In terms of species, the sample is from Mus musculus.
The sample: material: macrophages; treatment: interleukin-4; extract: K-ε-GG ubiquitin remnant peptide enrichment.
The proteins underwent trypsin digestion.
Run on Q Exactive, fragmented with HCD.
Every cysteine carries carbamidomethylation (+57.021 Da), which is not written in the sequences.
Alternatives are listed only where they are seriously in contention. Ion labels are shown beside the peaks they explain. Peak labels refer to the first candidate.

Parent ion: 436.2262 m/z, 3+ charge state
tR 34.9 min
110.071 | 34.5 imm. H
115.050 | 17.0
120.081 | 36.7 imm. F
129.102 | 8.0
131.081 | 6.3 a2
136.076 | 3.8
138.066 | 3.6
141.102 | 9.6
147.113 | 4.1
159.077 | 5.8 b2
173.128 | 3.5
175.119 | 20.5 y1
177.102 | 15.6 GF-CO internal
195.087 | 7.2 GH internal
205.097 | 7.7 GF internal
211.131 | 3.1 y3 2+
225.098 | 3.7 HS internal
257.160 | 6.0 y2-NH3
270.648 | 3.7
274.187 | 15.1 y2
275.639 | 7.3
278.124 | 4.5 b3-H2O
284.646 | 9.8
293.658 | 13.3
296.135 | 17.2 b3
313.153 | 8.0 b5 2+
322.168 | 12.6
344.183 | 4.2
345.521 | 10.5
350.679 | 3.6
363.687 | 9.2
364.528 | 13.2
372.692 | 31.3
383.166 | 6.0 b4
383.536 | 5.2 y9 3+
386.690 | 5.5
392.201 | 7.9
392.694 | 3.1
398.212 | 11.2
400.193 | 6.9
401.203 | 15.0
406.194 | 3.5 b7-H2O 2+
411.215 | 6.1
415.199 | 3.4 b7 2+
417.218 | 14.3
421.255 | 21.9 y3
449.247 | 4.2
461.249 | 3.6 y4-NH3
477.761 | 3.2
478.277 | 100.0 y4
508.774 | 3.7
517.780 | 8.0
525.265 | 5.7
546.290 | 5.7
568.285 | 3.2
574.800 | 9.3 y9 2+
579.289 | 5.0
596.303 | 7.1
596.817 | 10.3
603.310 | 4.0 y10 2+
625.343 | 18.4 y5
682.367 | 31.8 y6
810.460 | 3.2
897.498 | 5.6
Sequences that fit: {"TGHSK[+114.0429]GFGFVR": "99%"}
Formula: C58H87N19O16
Calculated monoisotopic mass: 1305.6578 Da
Intensity explained: 57%
Source protein: TAR DNA-binding protein 43 (Tardbp, Q921F2)
Protein's organism: Mus musculus
Precursor neutral mass: 1305.657 Da
Order not fixed by the main ion series: none